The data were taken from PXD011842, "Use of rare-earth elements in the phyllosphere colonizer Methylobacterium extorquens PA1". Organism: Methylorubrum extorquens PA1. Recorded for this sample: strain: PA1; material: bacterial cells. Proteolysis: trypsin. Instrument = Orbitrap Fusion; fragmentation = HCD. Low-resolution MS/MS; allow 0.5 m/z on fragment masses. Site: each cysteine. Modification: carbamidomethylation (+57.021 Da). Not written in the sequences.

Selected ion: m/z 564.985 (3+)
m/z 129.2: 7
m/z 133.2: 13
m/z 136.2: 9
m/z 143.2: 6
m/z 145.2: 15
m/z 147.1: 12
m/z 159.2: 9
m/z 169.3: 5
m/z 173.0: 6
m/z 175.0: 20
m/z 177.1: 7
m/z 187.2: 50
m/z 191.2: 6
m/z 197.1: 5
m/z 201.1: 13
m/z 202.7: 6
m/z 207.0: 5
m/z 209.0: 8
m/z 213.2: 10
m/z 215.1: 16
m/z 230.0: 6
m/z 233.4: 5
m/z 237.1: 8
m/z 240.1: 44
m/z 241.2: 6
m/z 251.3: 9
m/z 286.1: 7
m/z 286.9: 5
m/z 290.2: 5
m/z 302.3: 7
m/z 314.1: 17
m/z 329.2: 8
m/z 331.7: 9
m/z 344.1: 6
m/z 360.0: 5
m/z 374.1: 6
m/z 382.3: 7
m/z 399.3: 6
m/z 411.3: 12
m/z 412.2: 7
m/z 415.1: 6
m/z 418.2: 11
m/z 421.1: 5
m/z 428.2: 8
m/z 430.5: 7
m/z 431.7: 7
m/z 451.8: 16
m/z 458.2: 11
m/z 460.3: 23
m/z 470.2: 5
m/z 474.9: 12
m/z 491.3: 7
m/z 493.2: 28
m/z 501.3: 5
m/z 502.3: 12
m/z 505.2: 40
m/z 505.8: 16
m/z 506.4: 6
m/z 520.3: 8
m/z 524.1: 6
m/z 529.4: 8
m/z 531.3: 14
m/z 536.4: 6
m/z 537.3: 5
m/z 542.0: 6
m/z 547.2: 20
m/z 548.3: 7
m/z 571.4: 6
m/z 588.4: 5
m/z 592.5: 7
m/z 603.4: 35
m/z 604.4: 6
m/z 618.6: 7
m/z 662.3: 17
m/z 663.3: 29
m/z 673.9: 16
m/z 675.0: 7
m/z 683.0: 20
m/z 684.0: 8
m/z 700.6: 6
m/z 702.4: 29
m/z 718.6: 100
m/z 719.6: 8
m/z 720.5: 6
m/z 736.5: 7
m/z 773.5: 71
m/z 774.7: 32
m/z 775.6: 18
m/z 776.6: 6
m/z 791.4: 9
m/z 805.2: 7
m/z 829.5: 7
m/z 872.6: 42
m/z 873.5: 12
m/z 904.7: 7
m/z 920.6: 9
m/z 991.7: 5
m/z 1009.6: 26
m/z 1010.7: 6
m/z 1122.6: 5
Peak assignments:
mz,ion
175.0,y1 +R
502.3,y4 +QAQ
603.4,y5 +T
702.4,y6 +V
773.5,y7 +A
872.6,y8 +V
1009.6,y9 +H
505.2,y9++
618.6,y11++ +LI
683.0,y12++ +E
718.6,y13++ +A
145.2,b1 +(+43.01)-T
329.2,b3 +LA
458.2,b4 +E
571.4,b5 +L
411.3,b7++ +IH
920.6,b8 +V
673.9,y12-H2O++
604.4,y5 isotope
873.5,y8 isotope
1010.7,y9 isotope
Best candidate: (+43.01)-TLAELIHVAVTQAQR
Confidence: very likely
Other possibilities: nothing close
Mods: carbamylation on the N-terminus; Monoisotopic mass: 1691.9319 Da; Backbone bonds with an ion: 12 of 14; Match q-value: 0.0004; Order not shown by the fragments: Q12-Q14